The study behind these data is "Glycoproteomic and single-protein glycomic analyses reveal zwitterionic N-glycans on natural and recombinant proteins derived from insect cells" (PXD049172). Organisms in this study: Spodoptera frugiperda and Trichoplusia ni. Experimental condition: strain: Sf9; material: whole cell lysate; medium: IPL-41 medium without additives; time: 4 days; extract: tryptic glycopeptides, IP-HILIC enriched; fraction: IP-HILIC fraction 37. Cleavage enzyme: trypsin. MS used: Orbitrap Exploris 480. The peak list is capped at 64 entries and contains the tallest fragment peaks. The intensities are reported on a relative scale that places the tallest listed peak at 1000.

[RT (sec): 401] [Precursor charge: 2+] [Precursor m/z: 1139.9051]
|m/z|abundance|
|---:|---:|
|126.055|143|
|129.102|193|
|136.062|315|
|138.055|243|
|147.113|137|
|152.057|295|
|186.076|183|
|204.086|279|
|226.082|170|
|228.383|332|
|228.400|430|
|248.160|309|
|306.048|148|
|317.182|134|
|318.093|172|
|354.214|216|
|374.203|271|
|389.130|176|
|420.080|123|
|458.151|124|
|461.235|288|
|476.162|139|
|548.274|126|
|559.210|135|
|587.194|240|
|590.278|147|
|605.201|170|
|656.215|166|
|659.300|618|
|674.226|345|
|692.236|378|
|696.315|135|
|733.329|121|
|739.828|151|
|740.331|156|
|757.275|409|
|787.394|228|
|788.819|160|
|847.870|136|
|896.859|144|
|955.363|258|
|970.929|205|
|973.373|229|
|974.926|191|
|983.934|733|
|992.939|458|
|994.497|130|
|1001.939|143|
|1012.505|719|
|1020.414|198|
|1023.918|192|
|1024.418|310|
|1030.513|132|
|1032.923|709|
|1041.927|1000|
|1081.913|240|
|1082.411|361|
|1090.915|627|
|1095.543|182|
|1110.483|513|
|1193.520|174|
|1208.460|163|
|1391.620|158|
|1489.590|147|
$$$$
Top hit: ASDDSESPTT(+79.97)PQKS(+79.97)ESGS(+79.97)TK, moderate / ASDDSESPT(+79.97)TPQKS(+79.97)ESGS(+79.97)TK, very low / ASDDSESPTT(+79.97)PQKS(+79.97)ES(+79.97)GSTK, very low
Positional isomers that this scan does not fully resolve.
Protein match: Eukaryotic peptide chain release factor GTP-binding subunit ERF3A isoform X1 (LOC118264000, A0A2H1VE87); Protein positions: 52-71; Protein's organism: Spodoptera frugiperda; Neutral mass: 2277.796 Da
Peak identities for the first candidate: 1090.915 (precursor-H3PO4++), 1110.483 (y10-H3PO4), 757.275 (y7-H3PO4), 692.236 (b7), 674.226 (b7-H2O), 248.160 (y2), 461.235 (y5-H3PO4), 374.203 (y4-H3PO4), 587.194 (b6-H2O), 973.373 (b10-H3PO4), 354.214 (int(PQK)), 129.102 (y1-H2O), 389.130 (b4), 318.093 (int(SDD)), 605.201 (b6), 1208.460 (y10), 788.819 (y14-H3PO4++), 590.278 (y6-H3PO4), 1489.590 (y13-H3PO4), 896.859 (y16-H3PO4++), 476.162 (b5), 147.113 (y1), 559.210 (y5), 317.182 (y3-H3PO4), 458.151 (b5-H2O), 733.329 (int(PTT(+79.97)PQK))